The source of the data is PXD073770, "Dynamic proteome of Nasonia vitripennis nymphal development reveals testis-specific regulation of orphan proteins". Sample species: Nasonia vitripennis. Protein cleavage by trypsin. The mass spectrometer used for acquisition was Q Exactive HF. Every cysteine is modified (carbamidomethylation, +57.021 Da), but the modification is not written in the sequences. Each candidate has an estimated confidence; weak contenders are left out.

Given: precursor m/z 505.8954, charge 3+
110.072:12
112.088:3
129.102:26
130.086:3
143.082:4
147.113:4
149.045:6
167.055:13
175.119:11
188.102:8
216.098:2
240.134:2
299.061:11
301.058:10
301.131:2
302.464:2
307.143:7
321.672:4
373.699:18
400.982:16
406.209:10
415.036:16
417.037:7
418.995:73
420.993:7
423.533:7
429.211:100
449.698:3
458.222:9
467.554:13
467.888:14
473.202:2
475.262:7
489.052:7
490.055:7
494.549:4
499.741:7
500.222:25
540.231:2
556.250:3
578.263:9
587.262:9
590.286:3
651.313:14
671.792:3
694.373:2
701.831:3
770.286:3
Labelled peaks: y1 175.119 | y4 475.262 | y5 590.286 | y6++ 373.699 | y8++ 499.741 | y10+++ 429.211 | y11+++ 467.554 | b6 770.286 | precursor-NH3+++ 500.222 | imm. H 110.072 | imm. R-NH3 112.088 | y11+++ isotope 467.888
Potential peptides: {"DDMRHDRDSVNR": "fairly high"}
Formula: C57H94N24O23S
Calculated monoisotopic mass: 1514.6644 Da
Precursor mass error: -0.0 ppm
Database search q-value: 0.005
Observed mass: 1514.664 Da
Residues the ladder does not order: M3-R4, H5-D6, S9-N11